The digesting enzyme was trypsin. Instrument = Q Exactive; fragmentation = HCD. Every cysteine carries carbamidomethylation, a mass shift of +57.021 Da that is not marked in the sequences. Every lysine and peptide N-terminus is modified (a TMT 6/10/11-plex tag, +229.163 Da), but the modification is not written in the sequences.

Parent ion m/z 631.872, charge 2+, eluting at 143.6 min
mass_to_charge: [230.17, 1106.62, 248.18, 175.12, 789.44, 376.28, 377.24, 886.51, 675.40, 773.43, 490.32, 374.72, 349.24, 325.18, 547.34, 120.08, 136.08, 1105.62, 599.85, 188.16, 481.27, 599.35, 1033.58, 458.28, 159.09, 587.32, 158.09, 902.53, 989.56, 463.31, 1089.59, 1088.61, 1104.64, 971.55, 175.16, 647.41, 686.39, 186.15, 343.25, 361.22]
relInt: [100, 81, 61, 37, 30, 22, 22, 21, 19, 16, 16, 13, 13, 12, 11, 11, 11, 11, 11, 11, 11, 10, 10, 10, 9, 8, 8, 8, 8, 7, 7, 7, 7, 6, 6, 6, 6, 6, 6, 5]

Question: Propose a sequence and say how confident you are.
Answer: FLGQNLSVR
Probability correct: 0.99

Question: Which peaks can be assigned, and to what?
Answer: imm(F) (120.08), y1-NH3 (158.09), y1 (175.12), whole tag (230.17), a1 (349.24), y3 (361.22), b1 (377.24), b2 (490.32), b3 (547.34), a4 (647.41), b4 (675.40), y7 (773.43), b5 (789.44), y8 (886.51), b6 (902.53), b7-H2O (971.55), b7 (989.56)

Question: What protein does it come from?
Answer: Peptidase inhibitor 15 (PI15, O43692), residues 120 to 128.